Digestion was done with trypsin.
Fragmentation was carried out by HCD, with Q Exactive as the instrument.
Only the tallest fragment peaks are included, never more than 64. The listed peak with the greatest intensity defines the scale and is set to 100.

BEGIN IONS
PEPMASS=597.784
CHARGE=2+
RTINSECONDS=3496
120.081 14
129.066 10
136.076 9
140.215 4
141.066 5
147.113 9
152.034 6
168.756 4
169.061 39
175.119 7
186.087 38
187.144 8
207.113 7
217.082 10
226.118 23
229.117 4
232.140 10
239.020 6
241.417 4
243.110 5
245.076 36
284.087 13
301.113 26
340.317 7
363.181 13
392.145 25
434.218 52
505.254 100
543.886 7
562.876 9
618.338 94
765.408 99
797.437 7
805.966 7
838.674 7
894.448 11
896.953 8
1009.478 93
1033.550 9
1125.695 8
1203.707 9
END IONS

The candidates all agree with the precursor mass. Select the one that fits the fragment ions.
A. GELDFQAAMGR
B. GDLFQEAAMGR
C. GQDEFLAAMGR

Option C: GQDEFLAAMGR. How many b and y ions match? 5 for A, 5 for B and 11 for C.

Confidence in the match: 99%
What each peak is: imm. F 120.081, b2-NH3 169.061, y1 175.119, b2 186.087, internal DE-CO 217.082, y2 232.140, internal DE 245.076, b3-NH3 284.087, b3 301.113, y3 363.181, internal DEF 392.145, y4 434.218, y5 505.254, y6 618.338, y7 765.408, y8 894.448, y9 1009.478